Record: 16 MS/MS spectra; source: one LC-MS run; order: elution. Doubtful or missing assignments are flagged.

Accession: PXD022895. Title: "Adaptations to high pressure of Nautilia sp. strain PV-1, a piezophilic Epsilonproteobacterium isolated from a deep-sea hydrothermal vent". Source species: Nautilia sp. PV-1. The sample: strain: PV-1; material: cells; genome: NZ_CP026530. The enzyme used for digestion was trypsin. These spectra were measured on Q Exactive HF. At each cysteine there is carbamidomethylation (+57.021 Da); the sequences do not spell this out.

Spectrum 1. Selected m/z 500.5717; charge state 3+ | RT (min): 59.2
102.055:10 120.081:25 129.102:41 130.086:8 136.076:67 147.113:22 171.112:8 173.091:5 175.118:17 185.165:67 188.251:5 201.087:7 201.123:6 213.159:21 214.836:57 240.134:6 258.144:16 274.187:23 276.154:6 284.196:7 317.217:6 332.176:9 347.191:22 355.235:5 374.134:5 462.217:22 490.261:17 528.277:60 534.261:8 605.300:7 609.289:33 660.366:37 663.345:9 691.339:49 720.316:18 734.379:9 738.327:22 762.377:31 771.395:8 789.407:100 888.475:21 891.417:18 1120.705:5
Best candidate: LRD[+14.0157]EYAEFDAEK (weak, 45%) or LR[+14.0157]DEYAEFDAEK (very weak, 20%) or LRDE[+14.0157]YAEFDAEK (very weak, 20%)
The peaks do not settle the modification site.
Neutral mass: 1498.693 Da
What each peak is (best match): 102.06 E immonium, 120.08 F immonium, 129.10 y1-H2O, 130.09 y1-NH3, 136.08 Y immonium, 147.11 y1, 173.09 internal AE-CO, 201.09 internal AE, 258.14 y2-H2O, 276.15 y2, 347.19 y3, 462.22 y4, 528.28 b4, 609.29 y5, 663.35 a5, 691.34 b5, 720.32 y6-H2O, 734.38 a6, 738.33 y6, 762.38 b6, 891.42 b7

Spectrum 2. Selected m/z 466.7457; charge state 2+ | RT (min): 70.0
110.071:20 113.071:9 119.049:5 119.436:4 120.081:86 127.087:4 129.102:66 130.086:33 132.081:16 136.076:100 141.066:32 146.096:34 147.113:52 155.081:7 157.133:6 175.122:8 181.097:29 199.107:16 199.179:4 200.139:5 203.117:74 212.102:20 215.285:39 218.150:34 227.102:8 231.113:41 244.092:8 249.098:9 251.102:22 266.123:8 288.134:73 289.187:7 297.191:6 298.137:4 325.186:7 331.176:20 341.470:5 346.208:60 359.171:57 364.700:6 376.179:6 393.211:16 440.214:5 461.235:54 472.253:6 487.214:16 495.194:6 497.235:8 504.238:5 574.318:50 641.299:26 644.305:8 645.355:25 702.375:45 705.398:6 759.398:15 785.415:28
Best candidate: [+26.0157]-FGGAIDGAAK (strong, 90%)
Mods: an acetaldehyde adduct on the N-terminus | Precursor error: +0.6 ppm | Share of listed intensity explained: 62% | Neutral mass: 931.477 Da
What each peak is: 120.08 F immonium, 129.10 y1-H2O, 130.09 y1-NH3, 146.10 a1, 147.11 y1, 200.14 y2-H2O, 203.12 a2, 218.15 y2, 231.11 b2, 244.09 internal DGA, 288.13 b3, 289.19 y3, 331.18 a4, 346.21 y4, 359.17 b4, 461.24 y5, 472.25 b5, 574.32 y6, 644.31 b7, 645.36 y7, 702.38 y8, 759.40 y9

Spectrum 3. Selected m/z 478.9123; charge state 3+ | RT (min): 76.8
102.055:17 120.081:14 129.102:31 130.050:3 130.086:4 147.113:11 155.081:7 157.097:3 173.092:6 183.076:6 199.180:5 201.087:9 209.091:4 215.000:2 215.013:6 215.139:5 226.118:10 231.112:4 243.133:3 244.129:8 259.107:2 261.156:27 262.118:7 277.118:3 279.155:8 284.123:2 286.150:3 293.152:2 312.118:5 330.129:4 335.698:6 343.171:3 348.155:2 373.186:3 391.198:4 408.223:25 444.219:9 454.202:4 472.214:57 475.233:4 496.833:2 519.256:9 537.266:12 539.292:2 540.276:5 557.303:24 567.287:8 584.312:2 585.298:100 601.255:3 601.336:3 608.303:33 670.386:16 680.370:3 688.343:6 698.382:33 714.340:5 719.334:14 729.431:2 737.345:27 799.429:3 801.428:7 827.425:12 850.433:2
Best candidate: no reliable match
Neutral mass: 1433.715 Da

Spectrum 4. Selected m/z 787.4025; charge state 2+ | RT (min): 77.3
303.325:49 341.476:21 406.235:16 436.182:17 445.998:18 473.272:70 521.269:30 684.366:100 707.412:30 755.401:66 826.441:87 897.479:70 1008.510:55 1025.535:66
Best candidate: SSFGGIQAAAPNPTGAK (strong, 90%)
Mods: none | Precursor error: +0.5 ppm | Share of listed intensity explained: 76% | Neutral mass: 1572.790 Da
What each peak is: 436.18 b5, 473.27 y5, 684.37 y7, 755.40 y8, 826.44 y9, 897.48 y10, 1008.51 y11-NH3, 1025.54 y11

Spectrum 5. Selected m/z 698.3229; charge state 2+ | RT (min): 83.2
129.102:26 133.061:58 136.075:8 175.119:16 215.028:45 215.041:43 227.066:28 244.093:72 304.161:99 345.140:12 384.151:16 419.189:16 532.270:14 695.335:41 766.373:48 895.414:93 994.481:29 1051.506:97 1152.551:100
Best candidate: no peptide assigned
Neutral mass: 1394.631 Da

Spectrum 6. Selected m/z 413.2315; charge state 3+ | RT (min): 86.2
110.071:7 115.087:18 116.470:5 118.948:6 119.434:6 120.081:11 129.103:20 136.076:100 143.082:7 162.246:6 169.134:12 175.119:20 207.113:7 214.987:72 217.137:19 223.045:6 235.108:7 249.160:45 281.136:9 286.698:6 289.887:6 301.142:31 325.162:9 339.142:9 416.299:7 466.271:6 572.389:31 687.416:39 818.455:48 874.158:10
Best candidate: AAYIMDGVLKR with an M+1 precursor (very strong, 99%)
Mods: none | Share of listed intensity explained: 51% | Neutral mass: 1236.673 Da (M+1 peak)
What each peak is: 115.09 a2, 136.08 Y immonium, 143.08 b2, 175.12 y1, 207.11 internal AY-CO, 235.11 internal AY, 286.70 y5++, 416.30 y3, 466.27 y8++, 572.39 y5, 687.42 y6, 818.46 y7

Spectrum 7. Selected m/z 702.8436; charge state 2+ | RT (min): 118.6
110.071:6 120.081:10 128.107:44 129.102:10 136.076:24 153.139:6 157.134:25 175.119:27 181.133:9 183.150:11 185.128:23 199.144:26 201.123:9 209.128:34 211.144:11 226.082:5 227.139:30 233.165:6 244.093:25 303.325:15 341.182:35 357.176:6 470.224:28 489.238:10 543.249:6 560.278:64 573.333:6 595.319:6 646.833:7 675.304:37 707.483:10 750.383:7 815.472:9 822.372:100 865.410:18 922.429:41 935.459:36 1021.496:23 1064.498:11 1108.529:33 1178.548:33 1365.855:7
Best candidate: [+42.0106]-LANELFDAANER (strong, 85%)
Mods: acetylation on the N-terminus | Precursor error: +3.2 ppm | Share of listed intensity explained: 64% | Neutral mass: 1403.673 Da
What each peak is: 120.08 F immonium, 128.11 a1, 175.12 y1, 199.14 a2, 209.13 b2-H2O, 226.08 internal NE-H2O, 227.14 b2, 244.09 internal NE, 341.18 b3, 357.18 internal NEL, 470.22 b4, 489.24 y4, 543.25 y5-NH3, 560.28 y5, 675.30 y6, 822.37 y7, 935.46 y8, 1064.50 y9, 1178.55 y10

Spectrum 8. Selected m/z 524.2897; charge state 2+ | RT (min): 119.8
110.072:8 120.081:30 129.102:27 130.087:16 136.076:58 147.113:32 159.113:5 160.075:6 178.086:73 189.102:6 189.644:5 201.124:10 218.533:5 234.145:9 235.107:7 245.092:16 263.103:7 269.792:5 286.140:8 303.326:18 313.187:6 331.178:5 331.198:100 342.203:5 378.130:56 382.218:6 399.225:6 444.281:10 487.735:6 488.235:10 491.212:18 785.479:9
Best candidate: [+42.0106]-YGDILLPSK (strong, 90%)
Mods: acetylation on the N-terminus | Precursor error: +0.0 ppm | Share of listed intensity explained: 79% | Neutral mass: 1046.565 Da
What each peak is: 129.10 y1-H2O, 130.09 y1-NH3, 136.08 Y immonium, 147.11 y1, 178.09 a1, 234.15 y2, 235.11 a2, 245.09 b2-H2O, 263.10 b2, 286.14 internal GDI, 313.19 y3-H2O, 331.20 y3, 342.20 internal DIL, 378.13 b3, 399.23 internal GDIL, 444.28 y4, 491.21 b4, 785.48 y7

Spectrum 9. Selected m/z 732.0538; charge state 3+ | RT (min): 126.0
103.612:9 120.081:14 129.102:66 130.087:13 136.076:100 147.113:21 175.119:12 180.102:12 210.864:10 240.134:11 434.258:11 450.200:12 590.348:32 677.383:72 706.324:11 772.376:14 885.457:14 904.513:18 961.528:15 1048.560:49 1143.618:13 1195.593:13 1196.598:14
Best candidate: EKESLNALLM[+15.9949]SGNISGVSSLK with an M+1 precursor (very strong, 99%)
Mods: oxidation on M10 | Share of listed intensity explained: 65% | Neutral mass: 2193.140 Da (M+1 peak)
What each peak is: 129.10 y1-H2O, 130.09 y1-NH3, 147.11 y1, 240.13 b2-H2O, 434.26 y4, 590.35 y6, 677.38 y7, 772.38 b7, 885.46 b8, 904.51 y9, 961.53 y10, 1048.56 y11, 1195.59 y12, 1196.60 y12 isotope

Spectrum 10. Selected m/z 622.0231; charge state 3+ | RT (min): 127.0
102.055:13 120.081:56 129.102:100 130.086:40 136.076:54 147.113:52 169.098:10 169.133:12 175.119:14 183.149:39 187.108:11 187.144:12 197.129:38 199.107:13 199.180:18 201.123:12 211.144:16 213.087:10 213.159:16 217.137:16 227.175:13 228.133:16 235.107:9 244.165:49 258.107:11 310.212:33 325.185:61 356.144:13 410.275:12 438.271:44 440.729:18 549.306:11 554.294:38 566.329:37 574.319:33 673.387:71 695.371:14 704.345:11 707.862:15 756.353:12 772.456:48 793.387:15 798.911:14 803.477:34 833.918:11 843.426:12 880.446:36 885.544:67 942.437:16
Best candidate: [+26.0157]-ALNLQEQGVLVVQTTPK (strong, 90%)
Mods: an acetaldehyde adduct on the N-terminus | Precursor error: +0.5 ppm | Share of listed intensity explained: 60% | Neutral mass: 1863.047 Da
What each peak is: 102.06 E immonium, 129.10 y1-H2O, 130.09 y1-NH3, 147.11 y1, 183.15 a2, 199.11 internal TP, 211.14 b2, 213.16 internal VL, 228.13 internal LN, 244.17 y2, 258.11 internal QE, 325.19 b3, 410.28 a4, 438.27 b4, 549.31 b5-NH3, 566.33 b5, 574.32 y5, 673.39 y6, 695.37 b6, 772.46 y7, 880.45 b8, 885.54 y8

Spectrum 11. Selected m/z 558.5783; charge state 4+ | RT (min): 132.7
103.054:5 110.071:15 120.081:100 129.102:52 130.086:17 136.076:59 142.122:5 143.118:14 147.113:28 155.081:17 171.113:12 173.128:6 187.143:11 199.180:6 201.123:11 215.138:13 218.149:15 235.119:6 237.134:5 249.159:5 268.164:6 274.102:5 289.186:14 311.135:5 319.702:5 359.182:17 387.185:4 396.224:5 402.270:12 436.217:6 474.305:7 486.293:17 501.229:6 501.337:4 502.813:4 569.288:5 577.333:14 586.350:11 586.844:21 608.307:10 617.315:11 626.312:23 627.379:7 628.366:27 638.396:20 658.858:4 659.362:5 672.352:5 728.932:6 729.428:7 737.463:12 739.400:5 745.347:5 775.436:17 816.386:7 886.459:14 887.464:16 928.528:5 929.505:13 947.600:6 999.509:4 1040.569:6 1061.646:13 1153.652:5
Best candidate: KIN[+0.9840]SAIFPGIQGGPLVHVIAAK (strong, 90%)
Mods: deamidation on N3 | Precursor error: +0.1 ppm | Share of listed intensity explained: 63% | Neutral mass: 2230.284 Da
What each peak is: 110.07 H immonium, 120.08 F immonium, 129.10 y1-H2O, 130.09 y1-NH3, 143.12 internal GI-CO, 147.11 y1, 155.08 internal PG, 171.11 internal GI, 201.12 y2-NH3, 218.15 y2, 237.13 internal VH, 268.16 internal PGI, 274.10 internal N[+0.9840]SA, 289.19 y3, 319.70 y6++, 387.19 internal IN[+0.9840]SA, 396.22 internal PGIQ, 402.27 y4, 474.31 y9++, 486.29 y15+++, 501.34 y5, 502.81 y10++, 586.84 y12-NH3++, 628.37 b6, 638.40 y6, 728.93 y15++, 729.43 y15++ isotope, 737.46 y7, 739.40 b15-NH3++, 775.44 b7, 929.51 b9, 947.60 y9, 1061.65 y11

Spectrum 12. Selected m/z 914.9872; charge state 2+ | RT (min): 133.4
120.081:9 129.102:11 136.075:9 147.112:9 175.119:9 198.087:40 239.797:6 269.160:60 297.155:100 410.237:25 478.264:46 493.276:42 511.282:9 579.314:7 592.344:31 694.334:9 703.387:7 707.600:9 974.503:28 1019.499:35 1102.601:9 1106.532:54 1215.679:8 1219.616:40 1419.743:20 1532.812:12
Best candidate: [+26.0157]-NGVLTVISPIDDTPAYK (strong, 90%)
Mods: an acetaldehyde adduct on the N-terminus | Precursor error: -1.1 ppm | Share of listed intensity explained: 87% | Neutral mass: 1827.960 Da
What each peak is: 129.10 y1-H2O, 136.08 Y immonium, 147.11 y1, 198.09 b2, 269.16 a3, 297.16 b3, 410.24 b4, 478.26 y4, 493.28 b5-H2O, 511.28 b5, 579.31 y5, 592.34 b6-H2O, 694.33 y6, 1019.50 y9, 1106.53 y10, 1219.62 y11, 1419.74 y13, 1532.81 y14

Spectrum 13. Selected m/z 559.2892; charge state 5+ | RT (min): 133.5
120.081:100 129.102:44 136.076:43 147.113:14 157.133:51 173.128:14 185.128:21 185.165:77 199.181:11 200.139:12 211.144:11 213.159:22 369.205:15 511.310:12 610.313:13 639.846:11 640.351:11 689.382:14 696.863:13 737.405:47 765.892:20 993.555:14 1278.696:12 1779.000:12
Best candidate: IVMSLNTGFGEIHNILDEAPEHAKR with an M+1 precursor (strong, 85%)
Mods: none | Share of listed intensity explained: 54% | Neutral mass: 2791.410 Da (M+1 peak)
What each peak is: 120.08 F immonium, 185.17 a2, 200.14 internal AK, 213.16 b2, 369.21 y6++, 511.31 y4, 610.31 y16+++, 639.85 y11++, 640.35 y5, 696.86 y12++, 737.41 y6

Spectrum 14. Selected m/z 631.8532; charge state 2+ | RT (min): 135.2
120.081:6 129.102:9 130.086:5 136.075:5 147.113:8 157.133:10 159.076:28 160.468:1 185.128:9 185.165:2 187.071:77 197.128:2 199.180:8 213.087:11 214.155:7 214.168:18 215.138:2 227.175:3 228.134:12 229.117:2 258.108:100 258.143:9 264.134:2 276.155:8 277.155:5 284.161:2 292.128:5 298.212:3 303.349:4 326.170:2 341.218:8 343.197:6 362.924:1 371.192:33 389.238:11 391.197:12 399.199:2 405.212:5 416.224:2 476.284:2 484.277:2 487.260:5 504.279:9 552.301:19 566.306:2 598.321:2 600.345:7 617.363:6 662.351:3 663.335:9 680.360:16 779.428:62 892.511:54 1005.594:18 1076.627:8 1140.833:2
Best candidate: no reliable match
Neutral mass: 1261.692 Da

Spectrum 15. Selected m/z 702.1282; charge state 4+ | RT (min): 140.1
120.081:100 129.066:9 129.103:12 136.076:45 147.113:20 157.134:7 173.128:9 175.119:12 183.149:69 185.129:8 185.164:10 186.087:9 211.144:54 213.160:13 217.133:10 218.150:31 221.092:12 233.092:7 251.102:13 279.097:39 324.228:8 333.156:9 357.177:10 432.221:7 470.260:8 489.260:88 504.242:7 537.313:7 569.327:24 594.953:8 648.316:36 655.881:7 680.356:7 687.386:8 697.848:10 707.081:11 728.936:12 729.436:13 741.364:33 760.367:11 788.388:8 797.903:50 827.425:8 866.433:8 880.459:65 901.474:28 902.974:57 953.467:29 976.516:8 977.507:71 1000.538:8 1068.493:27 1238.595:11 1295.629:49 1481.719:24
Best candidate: IVAGEVFGKVPIISVGGIDSAEEAYKR with an M+1 precursor (strong, 90%)
Mods: none | Share of listed intensity explained: 56% | Neutral mass: 2804.484 Da (M+1 peak)
What each peak is: 120.08 F immonium, 129.07 internal AG, 136.08 Y immonium, 175.12 y1, 183.15 internal PI-CO, 185.16 a2, 211.14 internal PI, 213.16 b2, 324.23 internal PII, 357.18 internal VAGE, 470.26 b5, 537.31 y4, 569.33 b6, 648.32 y12++, 697.85 y13++, 741.36 y14++, 797.90 y15++, 866.43 y7, 902.97 y17++, 953.47 y8, 1068.49 y9, 1238.60 y11, 1295.63 y12, 1481.72 y14

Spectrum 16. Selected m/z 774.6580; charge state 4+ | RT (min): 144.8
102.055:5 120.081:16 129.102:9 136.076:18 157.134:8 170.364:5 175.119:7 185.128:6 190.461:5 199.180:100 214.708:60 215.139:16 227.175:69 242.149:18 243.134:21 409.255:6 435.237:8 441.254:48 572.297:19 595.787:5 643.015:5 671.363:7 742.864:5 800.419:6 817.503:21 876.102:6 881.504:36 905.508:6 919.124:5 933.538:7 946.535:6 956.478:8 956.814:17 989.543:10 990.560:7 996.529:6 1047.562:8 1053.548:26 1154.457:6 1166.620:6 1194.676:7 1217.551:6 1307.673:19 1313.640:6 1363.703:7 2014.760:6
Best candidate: LIIEGEDTELDKSIIEEIGDPLVHM[+15.9949]IR with an M+2 precursor (strong, 90%)
Mods: oxidation on M25 | Share of listed intensity explained: 62% | Neutral mass: 3094.603 Da (M+2 peak)
What each peak is: 102.06 E immonium, 175.12 y1, 199.18 a2, 215.14 internal IE-CO, 227.18 b2, 243.13 internal IE, 409.26 y7-CH4SO++, 435.24 y3, 441.25 y7++, 572.30 y4, 671.36 y5, 817.50 y7-CH4SO, 881.50 y7, 956.48 y25+++, 956.81 y25+++ isotope, 996.53 y8, 1047.56 y18++, 1053.55 y9, 1166.62 y10